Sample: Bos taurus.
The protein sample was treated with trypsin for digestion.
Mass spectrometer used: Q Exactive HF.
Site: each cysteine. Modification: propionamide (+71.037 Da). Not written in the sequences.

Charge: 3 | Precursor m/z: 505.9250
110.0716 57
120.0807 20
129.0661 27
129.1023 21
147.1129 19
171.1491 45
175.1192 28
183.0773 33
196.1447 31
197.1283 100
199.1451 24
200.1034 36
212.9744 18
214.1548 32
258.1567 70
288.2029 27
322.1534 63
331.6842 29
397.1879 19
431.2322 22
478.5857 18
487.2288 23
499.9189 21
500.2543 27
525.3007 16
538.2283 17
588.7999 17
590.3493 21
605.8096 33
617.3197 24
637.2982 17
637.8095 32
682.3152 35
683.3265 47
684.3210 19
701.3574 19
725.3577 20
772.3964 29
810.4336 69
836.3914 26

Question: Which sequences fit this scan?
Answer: QISTLHAQVTDM[Oxidation]R - 0.99

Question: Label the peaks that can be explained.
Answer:
258.1567,y(2)-CH4SO
322.1534,y(2)
110.0716,imm H
605.8096,y(11)-CH4SO++
637.8095,y(11)++
214.1548,a(2)
331.6842,b(6)-H2O++
772.3964,y(7)-CH4SO
175.1192,y(1)
500.2543,p-H2O+++ iso1
836.3914,y(7)
487.2288,y(8)++
431.2322,b(8)-H2O++
499.9189,p-H2O+++
701.3574,y(6)-CH4SO
588.7999,b(11)-H2O++
637.2982,y(5)
538.2283,y(4)
525.3007,b(5)-H2O

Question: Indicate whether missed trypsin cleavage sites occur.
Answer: Missed cleavages: none.

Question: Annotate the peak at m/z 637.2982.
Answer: m/z 637.2982 is assigned as y(5), that is, the last 5 residues (VTDMR), charge 1+.

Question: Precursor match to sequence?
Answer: Calc. m/z 505.9243, error +1.3 ppm.

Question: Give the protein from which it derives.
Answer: Myosin-9 (MYH9, F1MQ37), residues 1358 to 1370 (other genes whose proteins hold it: 1).